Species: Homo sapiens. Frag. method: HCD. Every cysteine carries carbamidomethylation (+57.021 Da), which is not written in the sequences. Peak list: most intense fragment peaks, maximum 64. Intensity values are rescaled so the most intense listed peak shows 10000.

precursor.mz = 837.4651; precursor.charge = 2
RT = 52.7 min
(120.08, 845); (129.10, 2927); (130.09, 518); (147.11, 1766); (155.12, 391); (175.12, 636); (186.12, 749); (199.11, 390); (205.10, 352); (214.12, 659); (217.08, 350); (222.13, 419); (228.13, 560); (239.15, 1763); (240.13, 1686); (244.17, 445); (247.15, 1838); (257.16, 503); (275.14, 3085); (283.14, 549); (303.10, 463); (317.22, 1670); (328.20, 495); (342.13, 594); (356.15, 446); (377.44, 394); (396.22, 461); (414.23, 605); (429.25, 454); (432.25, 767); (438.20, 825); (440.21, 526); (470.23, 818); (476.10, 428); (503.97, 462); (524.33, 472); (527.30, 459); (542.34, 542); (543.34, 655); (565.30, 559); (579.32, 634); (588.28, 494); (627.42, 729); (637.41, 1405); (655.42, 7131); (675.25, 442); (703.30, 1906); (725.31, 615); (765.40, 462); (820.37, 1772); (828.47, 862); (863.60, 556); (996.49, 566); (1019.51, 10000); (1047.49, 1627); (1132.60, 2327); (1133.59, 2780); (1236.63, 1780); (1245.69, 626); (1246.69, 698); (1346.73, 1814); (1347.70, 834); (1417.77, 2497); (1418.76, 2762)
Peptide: KQATLIPDEVFDAVK
Probability correct: 0.99
Lower-ranked matches: none in contention
Modified residues: none
Molecular formula: C76H124N18O24
Monoisotopic mass: 1672.9036 Da
Precursor mass error: +7.2 ppm
Explained intensity: 62%
Bond coverage: 9 of 14
From protein: Leucine-rich repeat-containing protein 40 (LRRC40, Q9H9A6)
Location: 409-423
Protein's organism: Homo sapiens
Order not shown by the fragments: K1-Q2, P7-V10, A13-V14
Matched peaks: y(1)+ 147.11 | y(3)+ 317.22 | y(4)+ 432.25 | y(5)+ 579.32 | y(9)+ 1019.51 | y(10)+ 1132.60 | y(11)+ 1245.69 | y(12)+ 1346.73 | y(13)+ 1417.77 | b(2)+ 257.16 | b(3)+ 328.20 | b(4)+ 429.25 | b(5)+ 542.34 | b(6)+ 655.42 | y(1)-H2O+ 129.10 | y(1)-NH3+ 130.09 | y(4)-H2O+ 414.23 | b(2)-H2O+ 239.15 | b(2)-NH3+ 240.13 | b(5)-H2O+ 524.33 | b(6)-H2O+ 637.41 | a(6)+ 627.42 | parent-H2O++ 828.47 | internal-VF 247.15 | internal-PDE 342.13 | internal-PDEVFD 703.30 | immonium F 120.08 | y(11)+ M+1 1246.69